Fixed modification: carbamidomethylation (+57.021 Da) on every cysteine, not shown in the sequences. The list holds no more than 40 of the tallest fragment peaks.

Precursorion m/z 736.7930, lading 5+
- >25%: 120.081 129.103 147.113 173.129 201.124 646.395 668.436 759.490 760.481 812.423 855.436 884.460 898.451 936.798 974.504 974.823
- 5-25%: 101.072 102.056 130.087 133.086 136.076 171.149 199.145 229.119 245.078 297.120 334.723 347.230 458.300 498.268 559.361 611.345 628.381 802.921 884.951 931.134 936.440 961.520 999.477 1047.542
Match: FKGIISILDEECLRPGEATDLTFLEKLEDTVK [90%]
Molecular formula: C164H267N39O54S | Calculated monoisotopic mass: 3678.9066 Da | Explained intensity: 54% | Bond coverage: 10 of 31 | Source protein: Unconventional myosin-Ic (MYO1C, O00159) | Protein positions: 487-518 | Taxon: Homo sapiens | Neutral mass: 3678.929 Da | Order taken from the database: F1-I5, C12-T22, F23-L24, E25-D29, T30-V31
Marked peaks:
- y1, 147.113
- y3, 347.230
- y8, 961.520
- y10^2+, 611.345
- y21^3+, 812.423
- y22^3+, 855.436
- y23^3+, 898.451
- y24^3+, 936.798
- b5, 559.361
- b6, 646.395
- y1-H2O, 129.103
- y1-NH3, 130.087
- b6-H2O, 628.381
- internal IS-CO, 173.129
- internal IS, 201.124
- internal LD, 229.119
- internal DE, 245.078
- immonium E, 102.056
- immonium F, 120.081

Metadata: The sample material stems from Homo sapiens. Recorded for this sample: strain: HUVEC; material: endothelial cell lysate immunoprecipitate; treatment: untreated; time: 0 min; method: nanoLC-MS/MS Q Exactive, label-free DDA. Digestion enzyme: trypsin. Precursor fragmentation: HCD.